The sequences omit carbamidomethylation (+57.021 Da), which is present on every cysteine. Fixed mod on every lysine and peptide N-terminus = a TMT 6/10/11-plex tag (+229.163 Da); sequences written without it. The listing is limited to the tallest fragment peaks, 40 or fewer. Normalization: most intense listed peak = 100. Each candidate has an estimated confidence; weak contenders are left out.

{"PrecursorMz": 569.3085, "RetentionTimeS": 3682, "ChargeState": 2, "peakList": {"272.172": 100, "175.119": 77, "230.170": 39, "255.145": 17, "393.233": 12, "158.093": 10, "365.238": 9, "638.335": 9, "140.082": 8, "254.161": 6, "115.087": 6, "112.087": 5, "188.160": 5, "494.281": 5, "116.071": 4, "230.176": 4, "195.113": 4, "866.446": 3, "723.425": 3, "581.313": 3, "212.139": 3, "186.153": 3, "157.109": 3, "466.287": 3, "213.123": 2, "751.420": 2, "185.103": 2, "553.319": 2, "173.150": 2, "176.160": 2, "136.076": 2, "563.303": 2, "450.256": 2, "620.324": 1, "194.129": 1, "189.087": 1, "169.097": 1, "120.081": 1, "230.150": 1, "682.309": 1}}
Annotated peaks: 175.12 y1 +R | 272.17 y2 +P | 393.23 b1 +Y | 494.28 b2 +T | 581.31 b3 +S | 638.34 b4 +G | 751.42 b5 +L | 866.45 b6 +D | 157.11 y1-H2O | 158.09 y1-NH3 | 254.16 y2-H2O | 255.15 y2-NH3 | 563.30 b3-H2O | 620.32 b4-H2O | 365.24 a1 | 466.29 a2 | 553.32 a3 | 723.43 a5 | 189.09 internal TS | 112.09 imm. R-NH3 | 136.08 imm. Y | 230.17 tag ion
Possible sequences:
1) YTSGLDPR	very strong
Formula: C47[13C]4H81N12[15N]O16
Calculated monoisotopic mass: 1136.6029 Da
Explained intensity: 86%
Backbone bonds with an ion: 7 of 7
Protein: FACT complex subunit spt16 (dre4, Q8IRG6)
Taxon: Drosophila melanogaster
Residues the ladder does not order: none

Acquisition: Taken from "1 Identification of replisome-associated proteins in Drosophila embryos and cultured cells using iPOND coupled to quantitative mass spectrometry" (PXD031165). Source species: Drosophila melanogaster. Conditions of this sample: material: whole embryos; time: 3-5 h after egg laying (post-MZT); extract: iPOND streptavidin pull-down of EdU-labelled nascent chromatin; multiplexed conditions: EdU pulse and thymidine chase replicates. Digestion of the proteins employed trypsin. Fragmentation = HCD.